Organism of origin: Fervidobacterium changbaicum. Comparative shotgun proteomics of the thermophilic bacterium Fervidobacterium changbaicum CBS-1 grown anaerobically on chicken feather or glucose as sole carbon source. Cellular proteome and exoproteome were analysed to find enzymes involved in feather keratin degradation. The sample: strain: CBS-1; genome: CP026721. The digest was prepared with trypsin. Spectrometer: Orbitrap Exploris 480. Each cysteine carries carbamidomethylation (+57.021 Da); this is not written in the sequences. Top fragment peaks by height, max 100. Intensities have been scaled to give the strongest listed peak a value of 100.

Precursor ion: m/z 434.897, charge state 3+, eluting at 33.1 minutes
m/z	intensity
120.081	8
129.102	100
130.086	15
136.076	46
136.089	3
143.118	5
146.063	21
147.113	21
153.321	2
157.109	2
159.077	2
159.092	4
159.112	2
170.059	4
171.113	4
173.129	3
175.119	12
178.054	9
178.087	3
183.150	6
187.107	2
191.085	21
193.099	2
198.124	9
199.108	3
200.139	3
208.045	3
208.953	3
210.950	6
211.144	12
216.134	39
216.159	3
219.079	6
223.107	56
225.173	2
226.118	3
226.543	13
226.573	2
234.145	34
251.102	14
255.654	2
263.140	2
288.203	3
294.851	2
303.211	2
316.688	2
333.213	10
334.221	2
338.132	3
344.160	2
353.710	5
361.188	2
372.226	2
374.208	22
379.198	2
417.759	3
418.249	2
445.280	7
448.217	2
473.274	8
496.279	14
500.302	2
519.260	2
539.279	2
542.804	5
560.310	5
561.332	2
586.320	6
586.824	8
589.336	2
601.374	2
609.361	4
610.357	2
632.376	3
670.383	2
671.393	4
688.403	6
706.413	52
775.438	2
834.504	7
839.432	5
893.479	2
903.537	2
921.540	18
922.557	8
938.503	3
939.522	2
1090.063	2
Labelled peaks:
129.102 y1-H2O+
223.107 int. SY-CO
706.413 y6+
136.076 imm Y
216.134 y2-H2O+
234.145 y2+
374.208 int. PLY
147.113 y1+
191.085 a2+
921.540 y8+
130.086 y1-NH3+
251.102 int. SY
496.279 y4+
211.144 int. PL
333.213 y3+
473.274 int. PLYV
586.824 y10++ M+1
834.504 y7+
586.320 y10++
183.150 int. PL-CO
688.403 y6-H2O+
219.079 b2+
353.710 y6++
542.804 y9++
560.310 int. PLYVS
609.361 y5+
338.132 int. SYS
417.759 y7++
263.140 int. YV
903.537 y8-H2O+
361.188 int. YSK-H2O
187.107 int. VS
159.112 int. VS-CO
379.198 int. YSK
Leading candidate: MSYSKPLYVSK
Posterior probability: 99%
Molecular formula: C60H95N13O17S
Calculated mass: 1301.6690 Da
Matched intensity: 73%
Bond coverage: 10 of 10
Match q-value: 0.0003
Protein: Dipeptidase PepV (CBS1_03645, A0ABX5QR39)
Position in protein: 373-383